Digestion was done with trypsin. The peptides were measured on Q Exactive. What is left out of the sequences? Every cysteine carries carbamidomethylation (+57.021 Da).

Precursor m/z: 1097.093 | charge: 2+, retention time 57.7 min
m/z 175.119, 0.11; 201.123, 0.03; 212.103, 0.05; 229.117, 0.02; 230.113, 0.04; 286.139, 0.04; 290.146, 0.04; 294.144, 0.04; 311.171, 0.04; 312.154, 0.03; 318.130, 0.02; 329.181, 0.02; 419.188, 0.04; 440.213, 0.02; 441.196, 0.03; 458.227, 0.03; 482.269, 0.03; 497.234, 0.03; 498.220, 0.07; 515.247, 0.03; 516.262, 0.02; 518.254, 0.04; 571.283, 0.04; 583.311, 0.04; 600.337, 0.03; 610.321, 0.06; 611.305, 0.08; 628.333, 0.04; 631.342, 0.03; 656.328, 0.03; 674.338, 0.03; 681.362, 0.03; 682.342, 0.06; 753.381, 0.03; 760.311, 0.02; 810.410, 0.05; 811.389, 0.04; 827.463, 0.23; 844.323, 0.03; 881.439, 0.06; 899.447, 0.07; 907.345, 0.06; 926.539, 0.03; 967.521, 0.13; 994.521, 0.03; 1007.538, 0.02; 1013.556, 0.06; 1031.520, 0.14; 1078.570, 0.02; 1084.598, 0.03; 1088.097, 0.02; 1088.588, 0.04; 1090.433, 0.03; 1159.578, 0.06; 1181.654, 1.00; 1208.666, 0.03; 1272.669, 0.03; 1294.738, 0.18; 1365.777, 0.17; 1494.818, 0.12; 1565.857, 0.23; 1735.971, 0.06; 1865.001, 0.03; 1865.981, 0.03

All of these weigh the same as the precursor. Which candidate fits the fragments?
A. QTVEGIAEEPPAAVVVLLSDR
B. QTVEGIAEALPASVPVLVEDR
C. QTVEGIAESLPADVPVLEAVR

The peptide is QTVEGIAEALPASVPVLVEDR (B).

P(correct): 99%
Ion assignments: 175.119: y1, 290.146: y2, 419.188: y3, 518.254: y4, 631.342: y5, 827.463: y7, 926.539: y8, 1013.556: y9, 1084.598: y10, 1181.654: y11, 1294.738: y12, 1365.777: y13, 1494.818: y14, 1565.857: y15, 1735.971: y17, 1865.001: y18, 230.113: b2, 329.181: b3, 458.227: b4, 515.247: b5, 628.333: b6, 899.447: b9, 212.103: b2-H2O, 311.171: b3-H2O, 312.154: b3-NH3, 440.213: b4-H2O, 441.196: b4-NH3, 497.234: b5-H2O, 498.220: b5-NH3, 610.321: b6-H2O, 611.305: b6-NH3, 681.362: b7-H2O, 682.342: b7-NH3, 810.410: b8-H2O, 811.389: b8-NH3, 881.439: b9-H2O, 994.521: b10-H2O, 600.337: a6, 1088.097: parent-H2O++, 1088.588: parent-NH3++, 201.123: TV internal, 229.117: VE internal, 286.139: VEG internal